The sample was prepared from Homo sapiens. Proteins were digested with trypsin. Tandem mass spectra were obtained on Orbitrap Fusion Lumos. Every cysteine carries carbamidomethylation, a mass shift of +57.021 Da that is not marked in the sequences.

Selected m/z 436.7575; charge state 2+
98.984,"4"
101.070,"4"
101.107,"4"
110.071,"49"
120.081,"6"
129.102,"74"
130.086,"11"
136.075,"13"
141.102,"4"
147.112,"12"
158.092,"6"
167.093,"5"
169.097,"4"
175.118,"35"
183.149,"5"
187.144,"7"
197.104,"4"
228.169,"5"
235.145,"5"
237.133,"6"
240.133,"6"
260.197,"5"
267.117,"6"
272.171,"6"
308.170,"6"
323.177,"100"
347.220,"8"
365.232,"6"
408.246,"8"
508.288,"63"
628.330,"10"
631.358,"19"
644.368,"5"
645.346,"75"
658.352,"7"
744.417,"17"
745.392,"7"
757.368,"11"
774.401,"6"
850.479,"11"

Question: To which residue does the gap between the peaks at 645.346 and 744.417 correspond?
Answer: A gap of 99.071 fits valine (V), residue mass 99.068.

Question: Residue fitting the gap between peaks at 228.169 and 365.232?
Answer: A gap of 137.063 fits histidine (H), residue mass 137.059.

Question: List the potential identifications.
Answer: KVHGLYR [0.98]

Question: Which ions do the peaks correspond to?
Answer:
y1	175.12
y4	508.29
y5	645.35
y5^2	323.18
y6	744.42
b2	228.17
b3	365.23
y1-NH3	158.09
y5-NH3	628.33
b3-H2O	347.22
a1	101.11
internal VH	237.13
internal HGL	308.17
immonium H	110.07
immonium Y	136.08